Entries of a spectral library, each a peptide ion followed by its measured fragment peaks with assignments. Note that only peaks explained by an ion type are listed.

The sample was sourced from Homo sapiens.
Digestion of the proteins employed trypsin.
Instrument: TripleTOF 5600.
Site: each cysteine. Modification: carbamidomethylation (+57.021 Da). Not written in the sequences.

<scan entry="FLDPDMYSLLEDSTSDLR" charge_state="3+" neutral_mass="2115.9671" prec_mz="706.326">
<masses>120.08 233.16 243.13 288.20 358.16 376.18 490.26 678.33 719.31 775.37 793.36 882.38 904.42 922.40 951.40 1035.50 1082.48 1235.63</masses>
<heights>195 342 147 395 178 195 417 786 198 373 999 195 404 547 404 635 195 294</heights>
<annotation>"imm F" "a2" "internal-LE" "y2" "internal-LED" "b3" "y4" "y6" "b6" "y7-H2O" "y7" "b7" "y8-H2O" "y8" "b8-H2O" "y9" "b9" "y11"</annotation>
</scan>
Chance of being right: 99%

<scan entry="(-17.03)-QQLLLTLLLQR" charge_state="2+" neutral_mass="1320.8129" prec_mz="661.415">
<masses>86.09 240.10 325.18 353.18 438.27 466.26 529.35 642.42 743.47 856.57 969.66</masses>
<heights>357 233 215 657 235 447 214 305 649 999 571</heights>
<annotation>"imm L/I" "b2" "a3" "b3" "a4" "b4" "y4" "y5" "y6" "y7" "y8"</annotation>
</scan>
Chance of being right: 98%

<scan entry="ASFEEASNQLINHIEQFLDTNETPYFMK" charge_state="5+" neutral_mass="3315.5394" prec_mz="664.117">
<masses>86.09 120.08 159.07 249.12 261.12 277.12 278.15 288.13 343.17 406.16 408.19 425.22 435.19 546.23 564.23 588.29 635.27 685.34 786.39 897.42 915.44 964.41 1029.49 1130.51 1228.53 1245.56</masses>
<heights>126 276 44 71 254 109 148 130 102 83 297 167 47 78 123 101 55 999 390 71 110 81 71 47 85 79</heights>
<annotation>"imm L/I" "imm F" "b2" "internal-FE-CO" "y2-NH3" "internal-FE" "y2" "b3-H2O" "y5 2+" "internal-FEE" "y3-NH3" "y3" "b4" "b5-H2O" "b5" "y4" "b6" "y5" "y6" "y7-H2O" "y7" "b9" "y8" "y9" "y10-NH3" "y10"</annotation>
</scan>
Chance of being right: 99%